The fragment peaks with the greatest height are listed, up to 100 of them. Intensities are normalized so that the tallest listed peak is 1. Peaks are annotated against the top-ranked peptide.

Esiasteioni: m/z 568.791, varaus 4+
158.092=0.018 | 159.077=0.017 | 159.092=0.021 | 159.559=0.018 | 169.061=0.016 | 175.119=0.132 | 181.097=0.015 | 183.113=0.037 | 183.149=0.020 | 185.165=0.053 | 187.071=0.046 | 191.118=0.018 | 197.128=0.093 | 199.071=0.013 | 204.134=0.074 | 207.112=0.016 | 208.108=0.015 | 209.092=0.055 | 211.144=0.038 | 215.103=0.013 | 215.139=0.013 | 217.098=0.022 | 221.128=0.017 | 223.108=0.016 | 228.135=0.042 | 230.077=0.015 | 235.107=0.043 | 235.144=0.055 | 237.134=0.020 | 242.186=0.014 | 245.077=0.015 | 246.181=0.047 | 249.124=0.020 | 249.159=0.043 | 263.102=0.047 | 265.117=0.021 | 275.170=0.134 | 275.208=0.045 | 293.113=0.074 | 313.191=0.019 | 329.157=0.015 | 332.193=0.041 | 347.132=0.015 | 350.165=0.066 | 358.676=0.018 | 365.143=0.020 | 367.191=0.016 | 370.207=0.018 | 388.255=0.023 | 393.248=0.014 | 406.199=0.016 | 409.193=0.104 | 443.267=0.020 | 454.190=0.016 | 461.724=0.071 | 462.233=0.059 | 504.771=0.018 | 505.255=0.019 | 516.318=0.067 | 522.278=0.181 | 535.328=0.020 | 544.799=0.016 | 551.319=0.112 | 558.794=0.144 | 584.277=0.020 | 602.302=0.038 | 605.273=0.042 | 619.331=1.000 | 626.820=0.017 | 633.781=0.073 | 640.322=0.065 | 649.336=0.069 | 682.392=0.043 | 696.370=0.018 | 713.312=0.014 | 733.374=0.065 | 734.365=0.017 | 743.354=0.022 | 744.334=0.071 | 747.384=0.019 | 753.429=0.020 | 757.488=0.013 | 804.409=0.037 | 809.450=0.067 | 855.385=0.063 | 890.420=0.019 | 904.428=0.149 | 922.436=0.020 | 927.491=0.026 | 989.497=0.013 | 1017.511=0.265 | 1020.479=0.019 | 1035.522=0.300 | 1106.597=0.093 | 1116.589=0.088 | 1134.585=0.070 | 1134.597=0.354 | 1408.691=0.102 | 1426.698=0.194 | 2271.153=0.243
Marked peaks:
| m/z | ion |
|---|---|
| 158.09 | y1-17 |
| 159.08 | a2 |
| 169.06 | b2-18 |
| 175.12 | y1 |
| 183.15 | int. PL-28 |
| 187.07 | b2 |
| 207.11 | y5^3 |
| 211.14 | int. PL |
| 228.14 | int. LN |
| 265.12 | int. YE-28 |
| 293.11 | int. YE |
| 358.68 | y6-17^2 |
| 367.19 | y6^2 |
| 406.20 | int. YEL |
| 409.19 | y3 |
| 461.72 | b8^2 |
| 505.26 | y4-17 |
| 522.28 | y4 |
| 558.79 | b10-18^2 |
| 602.30 | y5-17 |
| 619.33 | y5 |
| 640.32 | b11-18^2 |
| 649.34 | b11^2 |
| 733.37 | y6 |
| 904.43 | b8-18 |
| 922.44 | b8 |
| 1017.51 | b9-18 |
| 1035.52 | b9 |
| 1106.60 | a10 |
| 1116.59 | b10-18 |
| 1134.59 | b10 |
| 1408.69 | b12-18 |
| 1426.70 | b12 |
Possible identities:
#1 EGAIHREELVYELNPLD(-18.01)HR - fairly confident
PTMs: dehydration on D17; Calculated monoisotopic mass: 2271.1396 Da; Explained intensity: 56%; Cleavages seen: 11 of 18; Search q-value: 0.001; Precursor neutral mass: 2271.135 Da

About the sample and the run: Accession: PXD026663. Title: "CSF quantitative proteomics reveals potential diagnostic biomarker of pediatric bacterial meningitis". The sample comes from Homo sapiens. For digestion, trypsin was used. Which instrument? Q Exactive. The software merged each recognised isotope cluster into one peak at charge 1.